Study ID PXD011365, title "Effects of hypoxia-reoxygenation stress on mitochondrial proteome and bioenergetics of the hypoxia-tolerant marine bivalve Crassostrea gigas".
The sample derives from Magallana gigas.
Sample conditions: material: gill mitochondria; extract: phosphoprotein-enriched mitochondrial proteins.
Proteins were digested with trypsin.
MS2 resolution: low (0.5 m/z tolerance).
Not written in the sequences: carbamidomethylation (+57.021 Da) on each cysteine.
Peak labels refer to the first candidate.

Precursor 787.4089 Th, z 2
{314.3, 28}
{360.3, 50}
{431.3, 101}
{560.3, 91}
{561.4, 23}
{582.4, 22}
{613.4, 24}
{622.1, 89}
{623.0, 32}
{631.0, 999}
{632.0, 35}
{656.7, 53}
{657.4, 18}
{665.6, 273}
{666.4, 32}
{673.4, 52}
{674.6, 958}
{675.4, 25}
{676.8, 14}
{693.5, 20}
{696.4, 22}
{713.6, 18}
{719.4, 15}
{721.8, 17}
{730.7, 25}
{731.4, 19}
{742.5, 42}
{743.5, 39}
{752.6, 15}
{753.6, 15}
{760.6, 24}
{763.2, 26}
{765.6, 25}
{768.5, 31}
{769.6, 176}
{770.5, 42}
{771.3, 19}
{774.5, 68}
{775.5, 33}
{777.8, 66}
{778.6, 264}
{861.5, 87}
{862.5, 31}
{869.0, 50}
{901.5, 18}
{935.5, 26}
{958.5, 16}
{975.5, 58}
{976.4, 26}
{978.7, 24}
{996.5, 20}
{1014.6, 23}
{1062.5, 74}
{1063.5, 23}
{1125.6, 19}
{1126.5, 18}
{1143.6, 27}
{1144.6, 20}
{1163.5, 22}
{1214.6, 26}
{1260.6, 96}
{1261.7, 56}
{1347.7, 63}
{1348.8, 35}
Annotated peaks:
mz,ion
360.3,y3 +GQR
431.3,y4 +A
560.3,y5 +E
673.4,y6 +L
774.5,y7 +T
861.5,y8 +S
975.5,y9 +N
1062.5,y10 +S
1163.5,y11 +T
1260.6,y12 +P
631.0,y12^2
1347.7,y13 +S
674.6,y13^2
314.3,b3 +LLS
901.5,b9
1014.6,b10 +L
1143.6,b11 +E
1214.6,b12 +A
622.1,y12-H2O^2
665.6,y13-H2O^2
696.4,b7-NH3
996.5,b10-H2O
1125.6,b11-H2O
778.6,precursor-H2O^2
561.4,y5 13C
775.5,y7 13C
862.5,y8 13C
976.4,y9 13C
1063.5,y10 13C
1144.6,b11 13C
1261.7,y12 13C
1348.8,y13 13C
Leading candidate: LLSPTSNSTLEAGQR, 99%
PTMs: none; Calculated monoisotopic mass: 1572.8107 Da; Precursor mass error: -4.8 ppm; Matched intensity: 79%; Bond coverage: 11 of 14; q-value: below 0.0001; Precursor neutral mass: 1572.803 Da; Stretches of unproven order: G13-R15